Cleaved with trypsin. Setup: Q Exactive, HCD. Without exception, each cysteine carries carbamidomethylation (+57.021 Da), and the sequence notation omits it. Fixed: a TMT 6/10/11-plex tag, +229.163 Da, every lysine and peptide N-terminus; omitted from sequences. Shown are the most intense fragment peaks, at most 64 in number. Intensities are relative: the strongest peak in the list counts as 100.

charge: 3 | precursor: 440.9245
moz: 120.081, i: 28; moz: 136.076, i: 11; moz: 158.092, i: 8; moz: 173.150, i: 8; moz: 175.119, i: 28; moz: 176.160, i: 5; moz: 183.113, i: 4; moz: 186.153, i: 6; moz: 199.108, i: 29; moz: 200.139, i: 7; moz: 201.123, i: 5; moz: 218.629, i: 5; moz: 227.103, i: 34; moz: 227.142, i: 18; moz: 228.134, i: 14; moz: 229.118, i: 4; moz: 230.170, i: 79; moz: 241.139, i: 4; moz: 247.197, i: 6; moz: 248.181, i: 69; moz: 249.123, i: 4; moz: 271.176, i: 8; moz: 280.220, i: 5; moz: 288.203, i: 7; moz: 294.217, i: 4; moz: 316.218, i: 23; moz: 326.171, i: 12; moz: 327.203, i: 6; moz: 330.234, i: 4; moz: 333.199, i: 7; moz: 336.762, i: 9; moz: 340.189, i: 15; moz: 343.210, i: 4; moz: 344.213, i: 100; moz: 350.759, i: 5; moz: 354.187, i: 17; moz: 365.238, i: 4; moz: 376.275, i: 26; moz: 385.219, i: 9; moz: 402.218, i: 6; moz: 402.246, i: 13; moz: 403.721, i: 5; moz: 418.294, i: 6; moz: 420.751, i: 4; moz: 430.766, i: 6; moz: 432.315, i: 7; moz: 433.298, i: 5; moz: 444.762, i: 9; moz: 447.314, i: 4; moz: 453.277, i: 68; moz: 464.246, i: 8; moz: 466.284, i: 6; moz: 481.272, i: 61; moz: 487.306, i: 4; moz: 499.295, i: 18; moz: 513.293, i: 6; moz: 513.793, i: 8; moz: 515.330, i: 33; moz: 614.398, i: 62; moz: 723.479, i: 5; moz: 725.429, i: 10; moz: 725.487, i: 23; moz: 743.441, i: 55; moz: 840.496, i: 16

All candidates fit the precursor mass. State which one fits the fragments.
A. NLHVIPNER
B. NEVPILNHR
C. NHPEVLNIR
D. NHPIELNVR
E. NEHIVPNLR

Choose C, NHPEVLNIR. b and y ions that find a matching peak: 2 for A, 2 for B, 13 for C, 7 for D and 5 for E.

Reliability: very strong
Explained peaks: 158.092 -> y1-NH3, 175.119 -> y1, 199.108 -> internal PE-CO, 200.139 -> internal LN-CO, 201.123 -> internal EV-CO, 227.103 -> internal PE, 228.134 -> internal LN, 229.118 -> internal EV, 230.170 -> whole tag, 241.139 -> b2 2+, 271.176 -> y2-NH3, 288.203 -> y2, 316.218 -> a1, 326.171 -> internal PEV, 327.203 -> internal VLN, 344.213 -> b1, 354.187 -> b4 2+, 385.219 -> y3-NH3, 402.246 -> y3, 403.721 -> b5 2+, 420.751 -> y7 2+, 453.277 -> a2, 464.246 -> b2-NH3, 481.272 -> b2, 515.330 -> y4, 614.398 -> y5, 725.429 -> y6-H2O, 743.441 -> y6, 840.496 -> y7